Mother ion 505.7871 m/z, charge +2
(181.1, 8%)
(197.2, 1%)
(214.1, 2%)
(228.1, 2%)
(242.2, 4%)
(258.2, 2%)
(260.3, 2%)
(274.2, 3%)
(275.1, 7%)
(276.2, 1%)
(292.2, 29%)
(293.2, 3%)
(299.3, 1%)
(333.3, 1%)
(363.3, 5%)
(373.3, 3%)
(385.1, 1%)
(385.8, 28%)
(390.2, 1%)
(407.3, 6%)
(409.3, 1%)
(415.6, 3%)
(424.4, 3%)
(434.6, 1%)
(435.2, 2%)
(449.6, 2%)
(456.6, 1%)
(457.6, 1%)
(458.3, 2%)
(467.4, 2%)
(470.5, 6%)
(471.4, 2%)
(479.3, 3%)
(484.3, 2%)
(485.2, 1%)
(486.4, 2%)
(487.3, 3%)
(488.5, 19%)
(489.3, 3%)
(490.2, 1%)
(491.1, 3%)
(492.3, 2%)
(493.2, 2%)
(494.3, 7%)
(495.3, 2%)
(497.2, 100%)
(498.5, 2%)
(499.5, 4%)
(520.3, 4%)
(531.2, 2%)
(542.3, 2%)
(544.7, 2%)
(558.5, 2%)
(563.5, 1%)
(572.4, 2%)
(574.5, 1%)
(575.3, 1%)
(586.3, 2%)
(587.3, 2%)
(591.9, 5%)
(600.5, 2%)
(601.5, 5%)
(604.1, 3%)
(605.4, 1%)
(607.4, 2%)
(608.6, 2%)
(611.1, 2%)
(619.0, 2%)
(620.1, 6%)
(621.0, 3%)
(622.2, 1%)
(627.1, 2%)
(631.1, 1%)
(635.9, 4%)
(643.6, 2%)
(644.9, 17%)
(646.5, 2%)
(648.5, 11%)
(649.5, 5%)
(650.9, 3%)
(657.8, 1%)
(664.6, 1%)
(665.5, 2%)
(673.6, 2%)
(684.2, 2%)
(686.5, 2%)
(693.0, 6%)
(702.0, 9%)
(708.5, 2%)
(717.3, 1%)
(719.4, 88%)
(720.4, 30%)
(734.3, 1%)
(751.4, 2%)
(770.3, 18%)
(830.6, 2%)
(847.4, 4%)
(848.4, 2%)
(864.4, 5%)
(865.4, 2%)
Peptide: YQAQIFIK - 99%
Formula: C49H75N11O12; Calculated mass: 1009.5597 Da; Error: -0.0 ppm; Bonds covered: 6 of 7; Precursor neutral mass: 1009.560 Da; Residues the ladder does not order: Y1-Q2
Annotated peaks:
407.3	y3
520.3	y4
648.5	y5
719.4	y6
292.2	b2
363.3	b3
751.4	b6
864.4	b7
242.2	y2-H2O
274.2	b2-H2O
275.1	b2-NH3
649.5	y5 iso1
720.4	y6 iso1
865.4	b7 iso1

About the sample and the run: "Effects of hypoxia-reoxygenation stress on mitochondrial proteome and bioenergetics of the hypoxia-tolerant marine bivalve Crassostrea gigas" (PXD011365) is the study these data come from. The biological source of the sample is Magallana gigas. Recorded for this sample: material: gill mitochondria; extract: phosphoprotein-enriched mitochondrial proteins. The peptides come from proteins digested with trypsin. Fragment m/z values are accurate only to about 0.5.